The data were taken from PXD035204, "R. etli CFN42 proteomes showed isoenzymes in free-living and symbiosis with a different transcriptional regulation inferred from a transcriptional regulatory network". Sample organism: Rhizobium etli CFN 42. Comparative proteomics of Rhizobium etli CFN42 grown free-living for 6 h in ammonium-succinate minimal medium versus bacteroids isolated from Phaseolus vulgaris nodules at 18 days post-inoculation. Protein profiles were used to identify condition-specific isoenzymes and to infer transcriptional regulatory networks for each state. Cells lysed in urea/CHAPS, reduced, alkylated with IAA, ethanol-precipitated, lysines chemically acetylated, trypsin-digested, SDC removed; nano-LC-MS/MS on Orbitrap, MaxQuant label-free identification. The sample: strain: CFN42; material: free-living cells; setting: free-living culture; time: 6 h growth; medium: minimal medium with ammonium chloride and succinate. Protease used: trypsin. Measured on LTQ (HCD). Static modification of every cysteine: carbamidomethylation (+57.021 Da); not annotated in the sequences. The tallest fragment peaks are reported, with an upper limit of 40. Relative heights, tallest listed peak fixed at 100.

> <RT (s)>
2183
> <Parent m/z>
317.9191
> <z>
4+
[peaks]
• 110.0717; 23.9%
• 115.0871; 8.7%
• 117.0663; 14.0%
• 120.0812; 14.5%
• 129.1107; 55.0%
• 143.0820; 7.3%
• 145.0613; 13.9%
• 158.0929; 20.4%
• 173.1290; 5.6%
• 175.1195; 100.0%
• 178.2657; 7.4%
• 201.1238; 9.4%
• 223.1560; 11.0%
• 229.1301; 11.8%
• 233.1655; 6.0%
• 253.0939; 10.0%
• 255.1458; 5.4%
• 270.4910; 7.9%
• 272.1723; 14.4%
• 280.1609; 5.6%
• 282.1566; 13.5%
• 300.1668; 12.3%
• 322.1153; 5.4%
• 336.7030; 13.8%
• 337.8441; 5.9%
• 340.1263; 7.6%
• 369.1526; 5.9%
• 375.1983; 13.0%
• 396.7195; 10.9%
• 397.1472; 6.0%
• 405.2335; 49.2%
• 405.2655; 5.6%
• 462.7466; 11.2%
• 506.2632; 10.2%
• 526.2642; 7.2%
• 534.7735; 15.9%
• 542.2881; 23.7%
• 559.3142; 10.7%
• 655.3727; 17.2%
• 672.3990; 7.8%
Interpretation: LSGSDHIMRPR, 99%
Modified residues: none | Molecular formula: C52H89N19O16S | Theoretical neutral mass: 1267.6455 Da | Share of listed intensity explained: 72% | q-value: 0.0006 | Source protein: ATP-dependent DNA helicase protein (mgpS, Q2K320) | Taxon: Rhizobium etli | Neutral mass: 1267.647 Da | Order taken from the database: L1-S2, M8-R9
Peak assignments: [(175.1195, "y1"), (272.1723, "y2"), (559.3142, "y4"), (280.1609, "y4^2"), (672.3990, "y5"), (336.7030, "y5^2"), (405.2335, "y6^2"), (270.4910, "y6^3"), (462.7466, "y7^2"), (506.2632, "y8^2"), (337.8441, "y8^3"), (534.7735, "y9^2"), (201.1238, "b2"), (158.0929, "y1-NH3"), (255.1458, "y2-NH3"), (542.2881, "y4-NH3"), (655.3727, "y5-NH3"), (396.7195, "y6-NH3^2"), (526.2642, "y9-NH3^2"), (173.1290, "a2"), (117.0663, "int SG-CO"), (145.0613, "int SG"), (253.0939, "int DH"), (322.1153, "int SDH-H2O"), (340.1263, "int SDH"), (397.1472, "int GSDH"), (110.0717, "immonium H")]